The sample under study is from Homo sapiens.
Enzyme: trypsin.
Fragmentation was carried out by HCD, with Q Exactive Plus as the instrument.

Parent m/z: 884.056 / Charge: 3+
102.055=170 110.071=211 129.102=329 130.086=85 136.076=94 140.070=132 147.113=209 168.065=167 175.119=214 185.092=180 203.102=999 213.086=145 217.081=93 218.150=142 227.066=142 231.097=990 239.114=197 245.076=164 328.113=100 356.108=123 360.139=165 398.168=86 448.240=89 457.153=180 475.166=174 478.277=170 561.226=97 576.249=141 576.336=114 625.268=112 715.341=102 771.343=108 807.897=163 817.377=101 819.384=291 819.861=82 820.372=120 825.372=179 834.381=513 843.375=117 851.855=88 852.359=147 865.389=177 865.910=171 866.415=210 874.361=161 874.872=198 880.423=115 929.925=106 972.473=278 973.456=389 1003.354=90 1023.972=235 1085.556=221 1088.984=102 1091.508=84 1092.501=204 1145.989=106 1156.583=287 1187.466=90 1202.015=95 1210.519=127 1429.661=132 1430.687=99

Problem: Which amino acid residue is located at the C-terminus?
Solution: Lysine [K].

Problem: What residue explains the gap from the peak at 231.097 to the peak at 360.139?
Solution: The gap amounts to 129.042; the matching residue is glutamate (E) at residue mass 129.043.

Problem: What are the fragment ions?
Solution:
- 147.113: y1 +K
- 218.150: y2 +A
- 448.240: y4 +TE
- 576.336: y5 +K
- 972.473: y9
- 1085.556: y10 +L
- 1156.583: y11 +A
- 807.897: y15^2
- 929.925: y17^2 +ED
- 973.456: y18^2 +S
- 1023.972: y19^2 +T
- 1210.519: y22^2 +EDE
- 231.097: b2 +TE
- 360.139: b3 +E
- 475.166: b4 +D
- 129.102: y1-18
- 130.086: y1-17
- 1202.015: y22-17^2
- 213.086: b2-18
- 457.153: b4-18
- 203.102: a2
- 217.081: internal SE
- 227.066: internal ED-18
- 245.076: internal ED
- 102.055: Imm-E
- 110.071: Imm-H

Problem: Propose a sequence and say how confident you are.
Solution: {"TEEDETSEDANC(cam)LALSGHDKTEAK": 0.99}

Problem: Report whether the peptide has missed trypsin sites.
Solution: 1 missed, following K20.

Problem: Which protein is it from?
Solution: Poly(A) polymerase alpha (PAPOLA, P51003), residues 666 to 689.